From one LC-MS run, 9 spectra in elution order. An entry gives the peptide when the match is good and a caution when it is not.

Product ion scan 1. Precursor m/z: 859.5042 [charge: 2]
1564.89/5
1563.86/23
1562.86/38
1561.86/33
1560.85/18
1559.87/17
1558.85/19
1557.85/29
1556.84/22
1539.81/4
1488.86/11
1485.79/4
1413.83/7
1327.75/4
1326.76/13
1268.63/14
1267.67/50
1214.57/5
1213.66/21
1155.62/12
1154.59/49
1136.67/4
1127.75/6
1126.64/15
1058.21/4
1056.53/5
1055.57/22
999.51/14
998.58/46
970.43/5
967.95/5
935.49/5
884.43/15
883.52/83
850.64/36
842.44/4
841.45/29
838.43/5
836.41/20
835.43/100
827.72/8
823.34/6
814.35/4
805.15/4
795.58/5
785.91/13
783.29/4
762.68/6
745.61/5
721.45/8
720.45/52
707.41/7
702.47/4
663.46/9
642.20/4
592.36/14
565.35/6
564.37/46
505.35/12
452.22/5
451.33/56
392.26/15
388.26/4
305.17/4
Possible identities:
  [+304.2071]-SLSQ[+0.9840]NYGVLK[+304.2071] | 0.65
  [+304.2071]-SLSQN[+0.9840]YGVLK[+304.2071] | 0.35
The peaks do not settle the modification site.
Peak assignments under the best match:
392.26: b1
451.33: y1
452.22: y1 isotope
505.35: b2
564.37: y2 or a3
592.36: b3
663.46: y3
702.47: y4-H2O
720.45: y4
835.43: b5
836.41: b5 isotope
850.64: prec-H2O 2+
883.52: y5
884.43: y5 isotope
970.43: a6
998.58: b6
999.51: b6 isotope
1055.57: b7
1056.53: b7 isotope
1126.64: y7
1127.75: y7 isotope
1136.67: b8-H2O
1154.59: b8
1155.62: b8 isotope
1213.66: y8
1214.57: y8 isotope
1267.67: b9
1268.63: b9 isotope
1326.76: y9
1327.75: y9 isotope

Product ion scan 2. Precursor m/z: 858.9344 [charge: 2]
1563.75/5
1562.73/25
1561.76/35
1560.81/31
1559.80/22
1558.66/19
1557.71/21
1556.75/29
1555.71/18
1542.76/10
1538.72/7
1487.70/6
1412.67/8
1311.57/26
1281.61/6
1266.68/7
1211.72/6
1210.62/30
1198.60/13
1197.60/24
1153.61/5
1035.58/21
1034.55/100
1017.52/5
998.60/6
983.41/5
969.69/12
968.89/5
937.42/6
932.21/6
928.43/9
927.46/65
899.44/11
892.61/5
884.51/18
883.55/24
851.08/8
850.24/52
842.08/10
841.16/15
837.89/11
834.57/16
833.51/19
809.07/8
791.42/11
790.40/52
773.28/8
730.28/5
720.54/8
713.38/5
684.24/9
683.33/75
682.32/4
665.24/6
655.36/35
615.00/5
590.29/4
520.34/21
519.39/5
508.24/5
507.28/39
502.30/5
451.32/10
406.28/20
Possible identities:
  [+304.2071]-TNYPFPGEAFNR | 0.99
Peak assignments:
406.28: b1
502.30: b2-H2O
507.28: y4
508.24: y4 isotope
520.34: b2
590.29: y10-H2O 2+
655.36: a3
665.24: b3-H2O
683.33: b3
684.24: b3 isotope
773.28: y7-NH3
790.40: y7
791.42: y7 isotope
850.24: prec-H2O 2+
899.44: a5
927.46: b5
928.43: b5 isotope
937.42: y8
1017.52: y9-NH3
1034.55: y9
1035.58: y9 isotope
1197.60: y10
1198.60: y10 isotope
1210.62: b8
1211.72: b8 isotope
1281.61: b9
1311.57: y11
1542.76: b11

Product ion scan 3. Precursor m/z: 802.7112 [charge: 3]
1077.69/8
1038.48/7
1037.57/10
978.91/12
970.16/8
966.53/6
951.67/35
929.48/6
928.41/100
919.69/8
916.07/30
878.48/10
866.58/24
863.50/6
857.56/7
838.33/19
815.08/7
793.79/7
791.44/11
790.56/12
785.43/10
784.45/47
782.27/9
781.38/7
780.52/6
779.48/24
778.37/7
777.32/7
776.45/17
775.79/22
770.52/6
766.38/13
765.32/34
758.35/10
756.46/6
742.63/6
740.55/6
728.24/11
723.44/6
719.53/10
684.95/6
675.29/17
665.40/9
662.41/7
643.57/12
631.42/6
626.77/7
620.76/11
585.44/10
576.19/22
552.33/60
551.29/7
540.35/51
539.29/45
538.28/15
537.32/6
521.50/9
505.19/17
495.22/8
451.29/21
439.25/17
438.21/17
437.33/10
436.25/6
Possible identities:
  [+304.2071]-YEGSGDGGAAAQSLYVAN[+0.9840]HAY | 0.85
Peak assignments:
505.19: y4
576.19: y5
585.44: b10 2+
620.76: b11 2+
675.29: y6
684.95: b12 2+
723.44: b4-H2O
728.24: b13 2+
838.33: y7
866.58: b15 2+
916.07: b16 2+
951.67: b17 2+
970.16: y20 2+
1077.69: b19 2+

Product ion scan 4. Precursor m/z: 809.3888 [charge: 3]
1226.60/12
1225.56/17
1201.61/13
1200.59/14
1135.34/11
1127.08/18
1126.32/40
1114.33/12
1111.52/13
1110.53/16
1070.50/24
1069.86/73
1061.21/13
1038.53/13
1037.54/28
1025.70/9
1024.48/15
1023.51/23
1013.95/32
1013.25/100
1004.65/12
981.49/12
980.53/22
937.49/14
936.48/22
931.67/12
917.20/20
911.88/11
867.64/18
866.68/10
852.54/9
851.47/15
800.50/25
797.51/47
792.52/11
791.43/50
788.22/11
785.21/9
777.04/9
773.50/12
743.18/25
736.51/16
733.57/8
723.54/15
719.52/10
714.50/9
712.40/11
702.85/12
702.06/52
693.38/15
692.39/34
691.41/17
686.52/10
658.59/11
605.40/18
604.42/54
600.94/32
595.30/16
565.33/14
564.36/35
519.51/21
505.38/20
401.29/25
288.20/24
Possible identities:
  [+304.2071]-TVVSC[+57.0215]EGYDSSEDQYILR picked at isotope +1 | 0.55
  [+304.2071]-TVVSC[+57.0215]EGYDSSEDQ[+0.9840]YILR | 0.45
The extra dalton could be deamidation or an isotope peak.
Peak assignments under the best match:
288.20: y2
401.29: y3
505.38: b2
564.36: y4
565.33: y4 isotope
600.94: b8 2+
604.42: b3
605.40: b3 isotope
658.59: b9 2+
691.41: b4
692.39: y5
693.38: y5 isotope
702.06: b10 2+
723.54: y12 2+
736.51: b11-H2O 2+
851.47: b5
852.54: b5 isotope
867.64: b13 2+ or y14 2+
911.88: y15 2+
931.67: b14 2+
936.48: y7
937.49: y7 isotope
980.53: b6
981.49: b6 isotope
1013.25: b15 2+
1023.51: y8
1024.48: y8 isotope
1037.54: b7
1038.53: b7 isotope
1069.86: b16 2+
1110.53: y9
1111.52: y9 isotope
1126.32: b17 2+
1200.59: b8
1201.61: b8 isotope
1225.56: y10
1226.60: y10 isotope

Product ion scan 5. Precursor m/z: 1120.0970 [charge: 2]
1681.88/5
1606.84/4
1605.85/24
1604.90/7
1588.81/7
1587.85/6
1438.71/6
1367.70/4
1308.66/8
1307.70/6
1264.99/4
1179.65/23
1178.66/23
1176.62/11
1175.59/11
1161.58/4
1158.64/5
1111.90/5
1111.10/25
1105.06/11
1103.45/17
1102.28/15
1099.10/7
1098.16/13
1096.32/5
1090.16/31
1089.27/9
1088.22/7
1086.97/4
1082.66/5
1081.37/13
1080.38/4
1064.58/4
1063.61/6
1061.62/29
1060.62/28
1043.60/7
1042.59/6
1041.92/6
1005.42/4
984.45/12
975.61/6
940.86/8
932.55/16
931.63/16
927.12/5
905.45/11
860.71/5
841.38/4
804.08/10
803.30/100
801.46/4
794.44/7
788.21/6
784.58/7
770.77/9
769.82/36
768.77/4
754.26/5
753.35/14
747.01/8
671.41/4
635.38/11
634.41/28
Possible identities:
  [+304.2071]-TLDSWRDEFLIQASPR picked at isotope +1 | 0.99
Peak assignments:
634.41: b3
635.38: b3 isotope
671.41: y6
784.58: y7
803.30: y13 2+
931.63: y8
1042.59: y9-H2O
1043.60: y9-NH3
1060.62: y9
1063.61: b6
1064.58: b6 isotope
1158.64: y10-NH3
1161.58: b7-NH3
1175.59: y10
1178.66: b7
1307.70: b8
1587.85: y13-NH3
1588.81: y13-NH3 isotope
1604.90: y13

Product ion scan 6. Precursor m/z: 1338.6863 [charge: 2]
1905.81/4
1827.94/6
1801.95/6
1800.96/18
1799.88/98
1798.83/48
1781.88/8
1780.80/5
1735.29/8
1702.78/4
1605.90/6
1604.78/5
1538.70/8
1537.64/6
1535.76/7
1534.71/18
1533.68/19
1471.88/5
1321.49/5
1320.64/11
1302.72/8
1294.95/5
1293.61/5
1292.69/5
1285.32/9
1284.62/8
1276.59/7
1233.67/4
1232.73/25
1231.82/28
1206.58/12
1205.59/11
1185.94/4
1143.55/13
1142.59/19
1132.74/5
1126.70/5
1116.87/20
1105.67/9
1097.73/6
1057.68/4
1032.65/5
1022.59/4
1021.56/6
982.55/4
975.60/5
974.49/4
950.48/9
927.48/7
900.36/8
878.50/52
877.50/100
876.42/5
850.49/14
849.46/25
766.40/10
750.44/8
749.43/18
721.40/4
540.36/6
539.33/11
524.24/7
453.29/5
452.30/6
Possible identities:
  [+304.2071]-FSPLQPPAPSGSPSATPLDFDSR picked at isotope +1 | 0.55
  [+304.2071]-FSPLQ[+0.9840]PPAPSGSPSATPLDFDSR | 0.45
The extra dalton could be deamidation or an isotope peak.
Peak assignments under the best match:
452.30: b1
524.24: y4
539.33: b2
721.40: a4
749.43: b4
750.44: b4 isotope
849.46: y7 or a5
877.50: b5
878.50: b5 isotope
900.36: y18 2+
950.48: y8
974.49: b6
1021.56: y9
1022.59: y9 isotope
1142.59: b8
1143.55: b8 isotope
1205.59: y11
1292.69: y12
1533.68: y15
1534.71: y15 isotope
1604.78: y16
1605.90: y16 isotope
1780.80: y18-H2O
1781.88: y18-NH3
1798.83: y18

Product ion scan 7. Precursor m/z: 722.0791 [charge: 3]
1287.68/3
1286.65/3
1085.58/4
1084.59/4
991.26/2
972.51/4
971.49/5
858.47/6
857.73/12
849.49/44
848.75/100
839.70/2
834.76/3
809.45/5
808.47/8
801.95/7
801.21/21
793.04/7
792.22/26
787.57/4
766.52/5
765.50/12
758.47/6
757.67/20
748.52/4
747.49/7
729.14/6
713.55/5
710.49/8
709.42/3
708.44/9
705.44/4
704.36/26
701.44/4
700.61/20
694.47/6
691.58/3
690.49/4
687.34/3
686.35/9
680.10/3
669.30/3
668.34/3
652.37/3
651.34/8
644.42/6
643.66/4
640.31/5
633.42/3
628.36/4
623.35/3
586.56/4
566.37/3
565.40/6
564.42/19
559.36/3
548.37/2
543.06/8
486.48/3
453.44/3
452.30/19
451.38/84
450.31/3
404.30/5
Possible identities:
  [+304.2071]-VFAN[+0.9840]AYLSDLGGSIK[+304.2071] | 0.80
Peak assignments:
404.30: b1
451.38: y1
452.30: y1 isotope
543.06: b7 2+
564.42: y2
565.40: y2 isotope
633.42: y3-H2O
651.34: y3
652.37: y3 isotope
690.49: y4-H2O
700.61: b10 2+
708.44: y4
747.49: y5-H2O
748.52: y5-H2O isotope
757.67: b12 2+
765.50: y5
766.52: y5 isotope
801.21: b13 2+
808.47: b5
809.45: b5 isotope
848.75: b14-H2O 2+
857.73: b14 2+
971.49: b6
972.51: b6 isotope
1084.59: b7
1286.65: b9
1287.68: b9 isotope

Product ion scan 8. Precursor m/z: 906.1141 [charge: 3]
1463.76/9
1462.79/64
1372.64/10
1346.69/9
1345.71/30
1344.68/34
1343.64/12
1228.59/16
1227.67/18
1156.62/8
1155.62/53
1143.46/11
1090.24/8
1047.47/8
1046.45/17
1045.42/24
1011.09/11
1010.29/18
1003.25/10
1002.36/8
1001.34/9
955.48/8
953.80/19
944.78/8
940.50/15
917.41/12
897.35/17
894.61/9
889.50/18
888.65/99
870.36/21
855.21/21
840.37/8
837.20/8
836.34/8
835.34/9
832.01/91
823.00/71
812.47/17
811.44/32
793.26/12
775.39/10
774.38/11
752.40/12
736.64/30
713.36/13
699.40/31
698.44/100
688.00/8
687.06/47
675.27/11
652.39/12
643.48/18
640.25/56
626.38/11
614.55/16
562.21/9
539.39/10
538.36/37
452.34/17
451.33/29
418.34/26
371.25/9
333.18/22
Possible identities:
  [+304.2071]-LC[+47.9847]GSGFQSIVSGC[+57.0215]QEIC[+57.0215]SK[+304.2071] | 0.85
Peak assignments:
418.34: b1
451.33: y1
538.36: y2
539.39: y2 isotope
626.38: b3
643.48: y8 2+
687.06: y9 2+
698.44: y3
699.40: y3 isotope
713.36: b4
736.64: y10 2+
752.40: b5-H2O
793.26: y11 2+
811.44: y4
812.47: y4 isotope
888.65: b14 2+
917.41: b6
940.50: y5
1010.29: b16 2+
1045.42: b7
1046.45: b7 isotope
1090.24: b17 2+
1228.59: y7
1344.68: b10
1345.71: b10 isotope
1372.64: y9

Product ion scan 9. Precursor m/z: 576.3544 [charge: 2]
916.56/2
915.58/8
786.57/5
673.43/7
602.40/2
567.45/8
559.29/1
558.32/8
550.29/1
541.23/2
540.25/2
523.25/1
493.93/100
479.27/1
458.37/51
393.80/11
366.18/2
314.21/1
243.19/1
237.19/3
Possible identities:
  [+304.2071]-ALLALEAF | 0.90
Peak assignments:
237.19: y2
366.18: y3
567.45: prec-H2O 2+
602.40: b3
673.43: b4
786.57: b5
915.58: b6
916.56: b6 isotope

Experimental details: The sample originates from Rattus norvegicus. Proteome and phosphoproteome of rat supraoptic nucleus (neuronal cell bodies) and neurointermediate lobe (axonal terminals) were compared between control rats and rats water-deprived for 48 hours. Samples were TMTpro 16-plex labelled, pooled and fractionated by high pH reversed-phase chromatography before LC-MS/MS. Recorded for this sample: strain: Sprague Dawley; material: supraoptic nucleus (neuronal cell bodies); group: treatments mixed within TMT plex: control and 48 h water deprivation; fraction: 13. The sample was digested using trypsin. The instrument was Orbitrap Fusion Lumos, and the fragmentation method was CID. Fragment m/z values are accurate only to about 0.5.